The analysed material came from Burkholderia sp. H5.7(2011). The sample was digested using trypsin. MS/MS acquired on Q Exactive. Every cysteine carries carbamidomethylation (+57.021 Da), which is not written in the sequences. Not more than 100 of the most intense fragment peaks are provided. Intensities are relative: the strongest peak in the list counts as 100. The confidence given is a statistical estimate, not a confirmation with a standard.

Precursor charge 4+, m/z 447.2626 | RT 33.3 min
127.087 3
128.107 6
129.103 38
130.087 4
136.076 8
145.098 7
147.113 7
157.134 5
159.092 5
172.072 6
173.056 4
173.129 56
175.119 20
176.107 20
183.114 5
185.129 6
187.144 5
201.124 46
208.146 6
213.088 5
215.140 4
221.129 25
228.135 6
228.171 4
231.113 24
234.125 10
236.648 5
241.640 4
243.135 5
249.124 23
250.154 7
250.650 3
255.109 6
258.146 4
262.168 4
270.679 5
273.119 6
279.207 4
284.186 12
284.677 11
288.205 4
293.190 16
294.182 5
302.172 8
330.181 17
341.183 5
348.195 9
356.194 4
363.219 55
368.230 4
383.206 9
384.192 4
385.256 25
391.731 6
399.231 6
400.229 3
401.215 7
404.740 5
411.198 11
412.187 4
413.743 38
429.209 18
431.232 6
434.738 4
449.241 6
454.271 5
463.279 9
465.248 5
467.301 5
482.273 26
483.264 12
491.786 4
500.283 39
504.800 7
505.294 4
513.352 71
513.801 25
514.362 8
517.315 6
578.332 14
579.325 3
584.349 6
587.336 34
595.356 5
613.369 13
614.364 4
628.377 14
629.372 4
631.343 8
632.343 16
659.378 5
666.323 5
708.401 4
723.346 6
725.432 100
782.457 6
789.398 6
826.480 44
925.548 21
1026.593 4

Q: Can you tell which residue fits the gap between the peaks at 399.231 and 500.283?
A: The observed gap, 101.052, agrees with the residue mass of threonine (T), 101.048.

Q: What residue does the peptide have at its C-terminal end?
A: Arginine [R].

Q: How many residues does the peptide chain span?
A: 16 residues.

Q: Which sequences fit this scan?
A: VKGNTLFTVTPDKPLR (99%)

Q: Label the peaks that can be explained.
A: 175.119 y1, 288.205 y2, 385.256 y3, 513.352 y4, 628.377 y5, 725.432 y6, 363.219 y6++, 826.480 y7, 413.743 y7++, 925.548 y8, 463.279 y8++, 1026.593 y9, 513.801 y9++, 587.336 y10++, 228.171 b2, 399.231 b4, 500.283 b5, 613.369 b6, 368.230 y3-NH3, 708.401 y6-NH3, 404.740 y7-H2O++, 454.271 y8-H2O++, 504.800 y9-H2O++, 578.332 y10-H2O++, 482.273 b5-H2O, 241.640 b5-H2O++, 595.356 b6-H2O, 172.072 int GN, 173.129 int TV-CO, 183.114 int TV-H2O, 187.144 int TL-CO, 201.124 int TV, 213.088 int PD, 215.140 int TL, 221.129 int FT-CO, 231.113 int FT-H2O, 249.124 int FT, 255.109 int GNT-H2O, 273.119 int GNT, 302.172 int TVT, 330.181 int FTV-H2O, 341.183 int PDK, 348.195 int FTV, 401.215 int KGNT, 449.241 int FTVT

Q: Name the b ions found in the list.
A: b2, b4, b5 and b6.